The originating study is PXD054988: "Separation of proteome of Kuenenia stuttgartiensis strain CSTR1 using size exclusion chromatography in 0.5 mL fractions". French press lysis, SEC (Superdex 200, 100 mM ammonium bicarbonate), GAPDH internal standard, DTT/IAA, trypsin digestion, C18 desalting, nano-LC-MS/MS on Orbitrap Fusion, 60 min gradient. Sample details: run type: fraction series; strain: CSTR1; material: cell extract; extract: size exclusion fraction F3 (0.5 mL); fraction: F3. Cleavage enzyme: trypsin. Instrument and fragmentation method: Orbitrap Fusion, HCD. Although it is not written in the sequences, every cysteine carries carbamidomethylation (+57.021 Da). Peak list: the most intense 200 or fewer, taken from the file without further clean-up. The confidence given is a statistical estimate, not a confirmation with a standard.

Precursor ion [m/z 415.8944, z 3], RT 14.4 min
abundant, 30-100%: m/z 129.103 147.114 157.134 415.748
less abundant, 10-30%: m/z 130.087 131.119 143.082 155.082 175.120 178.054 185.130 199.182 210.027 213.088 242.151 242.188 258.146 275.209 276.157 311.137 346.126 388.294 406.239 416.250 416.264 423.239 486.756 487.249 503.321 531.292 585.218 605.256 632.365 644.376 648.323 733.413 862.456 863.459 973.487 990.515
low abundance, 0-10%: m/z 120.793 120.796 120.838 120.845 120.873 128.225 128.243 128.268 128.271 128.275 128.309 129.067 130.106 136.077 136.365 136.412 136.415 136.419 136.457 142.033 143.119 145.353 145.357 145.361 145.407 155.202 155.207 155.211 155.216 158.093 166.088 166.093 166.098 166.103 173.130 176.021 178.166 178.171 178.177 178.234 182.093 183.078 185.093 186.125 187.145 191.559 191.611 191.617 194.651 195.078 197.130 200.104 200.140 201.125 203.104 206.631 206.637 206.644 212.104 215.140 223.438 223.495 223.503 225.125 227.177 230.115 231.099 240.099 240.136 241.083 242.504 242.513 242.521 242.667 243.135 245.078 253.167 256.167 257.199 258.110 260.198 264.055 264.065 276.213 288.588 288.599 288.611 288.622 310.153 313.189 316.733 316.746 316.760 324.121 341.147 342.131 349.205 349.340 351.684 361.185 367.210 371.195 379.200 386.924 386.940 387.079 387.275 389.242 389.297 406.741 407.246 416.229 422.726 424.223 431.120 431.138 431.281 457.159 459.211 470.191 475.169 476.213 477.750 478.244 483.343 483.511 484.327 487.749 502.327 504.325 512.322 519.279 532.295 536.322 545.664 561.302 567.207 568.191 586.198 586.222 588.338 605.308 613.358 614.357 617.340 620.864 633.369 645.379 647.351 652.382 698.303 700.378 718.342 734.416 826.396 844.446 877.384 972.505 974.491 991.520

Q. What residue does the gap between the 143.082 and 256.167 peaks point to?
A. A difference of 113.085 is observed; it matches leucine or isoleucine (L/I), residue mass 113.084.

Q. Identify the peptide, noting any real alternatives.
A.
  AAIQETEDIKK | 99%

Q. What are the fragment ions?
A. y1 +K at 147.114; y2 +K at 275.209; y3 +I at 388.294; y3(2+) at 194.651; y4 +D at 503.321; y5 +E at 632.365; y6 +T at 733.413; y6(2+) at 367.210; y7 +E at 862.456; y8 +Q at 990.515; b2 +AA at 143.082; b3 +I at 256.167; y1-18 at 129.103; y1-17 at 130.087; y2-18 at 257.199; y7-18 at 844.446; y7-18(2+) at 422.726; y8-18 at 972.505; y8-17 at 973.487; y8-18(2+) at 486.756; y8-17(2+) at 487.249; internal-AIQ at 313.189; internal-TED at 346.126; internal-IQE at 371.195; internal-TEDI at 459.211; internal-ETED at 475.169; y1-18 M+1 at 130.106; y2 M+1 at 276.213; y3 M+1 at 389.297; y8-17(2+) M+1 at 487.749; y4 M+1 at 504.325; y5 M+1 at 633.369; y6 M+1 at 734.416; y7 M+1 at 863.459; y8-17 M+1 at 974.491; y8 M+1 at 991.520

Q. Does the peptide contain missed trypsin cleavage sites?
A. missed=1; after K10.

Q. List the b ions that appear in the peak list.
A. b2 and b3.

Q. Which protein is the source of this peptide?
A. DUF433 domain-containing protein (KsCSTR_48920, A0A6G7GYC6, Kuenenia stuttgartiensis), residues 82 to 92.